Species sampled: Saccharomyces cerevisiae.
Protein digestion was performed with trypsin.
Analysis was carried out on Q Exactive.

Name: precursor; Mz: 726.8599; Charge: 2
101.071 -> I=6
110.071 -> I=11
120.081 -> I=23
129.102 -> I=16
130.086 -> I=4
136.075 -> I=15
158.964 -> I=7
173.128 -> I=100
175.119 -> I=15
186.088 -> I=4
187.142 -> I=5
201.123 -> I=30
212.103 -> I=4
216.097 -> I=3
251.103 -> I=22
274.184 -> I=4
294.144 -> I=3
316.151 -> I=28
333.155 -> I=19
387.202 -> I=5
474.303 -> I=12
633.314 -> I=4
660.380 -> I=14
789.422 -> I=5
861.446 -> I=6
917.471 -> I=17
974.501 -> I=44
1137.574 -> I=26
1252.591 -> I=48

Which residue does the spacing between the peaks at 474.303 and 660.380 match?
The gap amounts to 186.077; the matching residue is tryptophan (W) at residue mass 186.079.

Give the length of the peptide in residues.
Residues: 13.

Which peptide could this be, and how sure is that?
TVDYGGAEWSLVR
Confidence in the match: 0.99

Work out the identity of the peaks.
mz,ion
136.075,immonium Y
173.128,a2
175.119,y1
186.088,internal GGA
201.123,b2
274.184,y2
316.151,b3
387.202,internal WSL
474.303,y4
660.380,y5
789.422,y6
917.471,y8
974.501,y9
1137.574,y10
1252.591,y11

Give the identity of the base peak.
Ion: a2. m/z: 173.128. Corresponds to the first 2 residues (TV), charge 1+, minus CO.

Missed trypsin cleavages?
Missed sites: 0.